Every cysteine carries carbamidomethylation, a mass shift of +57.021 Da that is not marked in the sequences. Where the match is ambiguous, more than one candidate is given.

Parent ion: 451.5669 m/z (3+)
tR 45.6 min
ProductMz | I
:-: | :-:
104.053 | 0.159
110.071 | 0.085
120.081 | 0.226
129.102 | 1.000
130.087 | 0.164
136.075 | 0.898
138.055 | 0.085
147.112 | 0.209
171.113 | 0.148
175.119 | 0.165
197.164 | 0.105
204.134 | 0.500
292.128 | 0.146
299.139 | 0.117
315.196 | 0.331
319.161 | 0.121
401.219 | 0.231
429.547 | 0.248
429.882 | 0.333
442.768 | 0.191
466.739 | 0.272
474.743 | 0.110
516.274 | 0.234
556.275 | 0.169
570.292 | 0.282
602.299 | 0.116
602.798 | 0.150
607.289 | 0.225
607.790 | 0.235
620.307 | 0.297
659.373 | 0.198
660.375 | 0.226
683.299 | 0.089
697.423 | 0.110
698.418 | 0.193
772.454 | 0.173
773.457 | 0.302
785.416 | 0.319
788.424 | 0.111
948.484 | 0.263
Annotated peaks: 129.102 (y1-18), 136.075 (immonium Y), 785.416 (y6), 620.307 (y10^2+), 570.292 (y4), 948.484 (y7), 147.112 (y1), 556.275 (y8^2+), 130.087 (y1-17), 171.113 (b2), 292.128 (int(GAY)), 474.743 (y7^2+)
Shortlist: {"LGAYYSKPYYK": 0.99}
Calculated mass: 1351.6812 Da; Error: -1.7 ppm; Intensity explained: 42%; Bond coverage: 7 of 10; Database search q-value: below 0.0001; Neutral mass: 1351.679 Da; Order not fixed by the main ion series: S6-K7, P8-Y10
Likely co-fragmented peptide: KLNLLDGK/2 at m/z 450.78, with 204.134 (y2), 319.161 (y3), 659.373 (y6), 697.423 (b6), 772.454 (y7)

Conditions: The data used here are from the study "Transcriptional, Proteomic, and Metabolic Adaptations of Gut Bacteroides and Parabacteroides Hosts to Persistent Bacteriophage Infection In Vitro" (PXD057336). Digestion of the proteins employed trypsin. Measured on Orbitrap Exploris 480 (HCD).